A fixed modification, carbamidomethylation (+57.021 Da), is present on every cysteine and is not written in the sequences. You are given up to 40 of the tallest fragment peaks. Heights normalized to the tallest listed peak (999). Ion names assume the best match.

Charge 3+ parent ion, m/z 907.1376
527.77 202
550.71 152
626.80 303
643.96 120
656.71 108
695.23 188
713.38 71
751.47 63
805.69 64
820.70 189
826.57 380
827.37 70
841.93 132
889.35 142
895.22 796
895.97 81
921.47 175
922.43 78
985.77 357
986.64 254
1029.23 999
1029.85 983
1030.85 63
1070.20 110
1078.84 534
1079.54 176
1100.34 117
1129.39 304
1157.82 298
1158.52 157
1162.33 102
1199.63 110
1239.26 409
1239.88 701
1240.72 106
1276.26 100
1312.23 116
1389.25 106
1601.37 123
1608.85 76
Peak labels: {"1029.23": "y19²⁺", "1239.88": "y23²⁺", "1078.84": "y20²⁺", "826.57": "y23³⁺", "985.77": "y18²⁺", "1129.39": "y21²⁺", "1157.82": "y22²⁺", "695.23": "b13-H2O²⁺", "921.47": "y17²⁺", "550.71": "y10²⁺", "889.35": "y8", "841.93": "y16²⁺", "1100.34": "y10", "1199.63": "y11", "656.71": "y12²⁺", "1162.33": "b11-H2O", "713.38": "y13²⁺", "805.69": "y15²⁺"}
Proposed sequence: QLYGTVSECAANILVNPADAEVKTR
P(correct): 0.99
Modifications: only the fixed ones
Theoretical neutral mass: 2718.3647 Da
Share of listed intensity explained: 51%
Protein match: Putative membrane-anchored protein (C8U37_1138, A0A2T5III2)
Protein positions: 69-93
Measured neutral mass: 2718.391 Da

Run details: Sample species: Trichococcus patagoniensis. Experimental condition: strain: DSM 18806T; material: cells; treatment: growth at 0 °C; extract: French press lysate, in-gel tryptic digest; fraction: gel slice d. Proteolytic enzyme: trypsin. Run on LTQ Orbitrap, fragmented with CID. Fragment masses are of low resolution, good to about 0.5 m/z.